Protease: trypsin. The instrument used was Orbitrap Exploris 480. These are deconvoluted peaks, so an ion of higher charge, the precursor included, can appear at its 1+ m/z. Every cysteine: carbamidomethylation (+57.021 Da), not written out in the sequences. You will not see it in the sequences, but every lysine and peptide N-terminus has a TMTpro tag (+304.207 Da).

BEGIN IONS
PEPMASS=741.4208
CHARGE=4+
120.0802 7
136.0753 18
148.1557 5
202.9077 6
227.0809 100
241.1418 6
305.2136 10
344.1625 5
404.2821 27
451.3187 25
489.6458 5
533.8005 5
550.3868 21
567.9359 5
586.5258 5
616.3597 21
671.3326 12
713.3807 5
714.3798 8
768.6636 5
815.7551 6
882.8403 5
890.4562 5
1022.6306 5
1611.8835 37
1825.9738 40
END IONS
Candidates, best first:
#1 VPDIGDYKDVDVIEVM[Oxidation]VK (confidence 0.90)
Mods: oxidation on M16
Elemental formula: C115[13C]21H223N23[15N]6O40S
Monoisotopic mass: 2961.6554 Da
Mass error: -0.5 ppm
Explained intensity: 50%
Bonds covered: 6 of 17
Observed mass: 2961.654 Da
Order taken from the database: P2-D3, I4-D9, V10-D11, V12-M16
Peak identities: y1 451.3187 | y2 550.3868 | b1 404.2821 | b3 616.3597 | b9 1611.8835 | b11 1825.9738 | imm. Y 136.0753 | intact tag 305.2136